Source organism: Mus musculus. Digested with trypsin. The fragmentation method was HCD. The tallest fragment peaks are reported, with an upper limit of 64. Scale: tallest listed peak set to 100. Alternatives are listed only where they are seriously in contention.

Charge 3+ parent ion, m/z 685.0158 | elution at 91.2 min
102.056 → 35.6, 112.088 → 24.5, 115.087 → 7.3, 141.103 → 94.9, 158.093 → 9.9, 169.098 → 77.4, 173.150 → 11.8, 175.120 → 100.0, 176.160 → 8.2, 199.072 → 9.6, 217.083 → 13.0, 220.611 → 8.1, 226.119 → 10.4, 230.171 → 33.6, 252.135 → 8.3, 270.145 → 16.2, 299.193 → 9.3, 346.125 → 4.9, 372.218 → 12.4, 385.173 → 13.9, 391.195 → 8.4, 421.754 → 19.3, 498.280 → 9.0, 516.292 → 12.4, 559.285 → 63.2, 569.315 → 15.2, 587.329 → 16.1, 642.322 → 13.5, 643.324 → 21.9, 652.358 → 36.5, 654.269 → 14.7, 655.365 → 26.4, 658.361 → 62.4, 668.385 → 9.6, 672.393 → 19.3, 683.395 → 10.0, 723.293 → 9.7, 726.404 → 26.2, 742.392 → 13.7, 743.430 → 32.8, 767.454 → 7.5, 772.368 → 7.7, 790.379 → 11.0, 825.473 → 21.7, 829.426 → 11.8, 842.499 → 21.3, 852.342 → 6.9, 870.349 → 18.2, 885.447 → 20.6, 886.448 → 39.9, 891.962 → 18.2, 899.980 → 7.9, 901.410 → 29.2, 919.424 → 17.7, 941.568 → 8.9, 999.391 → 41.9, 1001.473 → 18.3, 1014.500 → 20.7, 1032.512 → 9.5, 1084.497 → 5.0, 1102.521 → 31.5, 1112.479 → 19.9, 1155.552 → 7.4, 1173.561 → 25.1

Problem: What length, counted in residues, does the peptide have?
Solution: Number of residues: 17.

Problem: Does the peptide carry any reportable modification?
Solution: Yes. Mods: a TMT 6/10/11-plex tag on the N-terminus and phosphorylation on S1.

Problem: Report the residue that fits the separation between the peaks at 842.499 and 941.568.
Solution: Here the gap is 99.069, a match for valine (V) with its residue mass of 99.068.

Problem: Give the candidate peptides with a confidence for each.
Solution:
1) (tmt)-S(ph)QESEELVVAGGGGLRR 99%

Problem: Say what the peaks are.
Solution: immonium E 102.056, immonium R-NH3 112.088, y1-NH3 158.093, y1 175.120, whole tag 230.171, int(ESE) 346.125, y8++ 372.218, y9++ 421.754, b4-H3PO4 643.324, prec-H3PO4+++ 652.358, b3 654.269, y7-NH3 655.365, y7 672.393, b4-H2O 723.293, y8-NH3 726.404, y8 743.430, b5-H3PO4 772.368, y9-NH3 825.473, y9 842.499, b5-H2O 852.342, b5 870.349, b6-H3PO4 901.410, y10 941.568, b6 999.391, b7-H3PO4 1014.500, b7 1112.479